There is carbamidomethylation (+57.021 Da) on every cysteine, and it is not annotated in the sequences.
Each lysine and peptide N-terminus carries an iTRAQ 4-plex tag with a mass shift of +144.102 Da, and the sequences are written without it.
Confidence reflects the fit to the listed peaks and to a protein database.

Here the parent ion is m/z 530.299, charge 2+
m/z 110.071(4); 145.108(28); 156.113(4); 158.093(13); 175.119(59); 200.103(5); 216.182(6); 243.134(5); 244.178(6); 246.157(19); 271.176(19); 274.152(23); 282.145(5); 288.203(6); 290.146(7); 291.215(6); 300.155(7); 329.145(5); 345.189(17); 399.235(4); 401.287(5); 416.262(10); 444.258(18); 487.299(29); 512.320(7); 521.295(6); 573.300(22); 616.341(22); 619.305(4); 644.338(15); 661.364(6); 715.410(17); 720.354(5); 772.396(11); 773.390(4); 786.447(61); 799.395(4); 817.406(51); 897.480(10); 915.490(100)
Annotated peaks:
175.119 → y1
288.203 → y2
416.262 → y3
487.299 → y4
616.341 → y5
715.410 → y6
786.447 → y7
274.152 → b1
345.189 → b2
444.258 → b3
573.300 → b4
644.338 → b5
772.396 → b6
158.093 → y1-NH3
271.176 → y2-NH3
399.235 → y3-NH3
246.157 → a1
521.295 → precursor-H2O++
200.103 → int(AQ)
282.145 → int(AVE-H2O)
300.155 → int(AVE)
329.145 → int(EAQ)
145.108 → tag ion
Interpretation: EAVEAQIR
Conf.: 99%
Other candidates: n/a
Calculated monoisotopic mass: 1058.5842 Da; Explained intensity: 64%; Cleavages seen: 7 of 7; Protein match: Lipopolysaccharide-responsive and beige-like anchor protein (Lrba, Q9ESE1); Species: Mus musculus

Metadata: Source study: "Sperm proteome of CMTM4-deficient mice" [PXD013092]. Organism of origin: Mus musculus. The sample: material: sperm; itraq mix: Cmtm4 knockout and wild type. The protein sample was treated with trypsin for digestion. Measured on Q Exactive.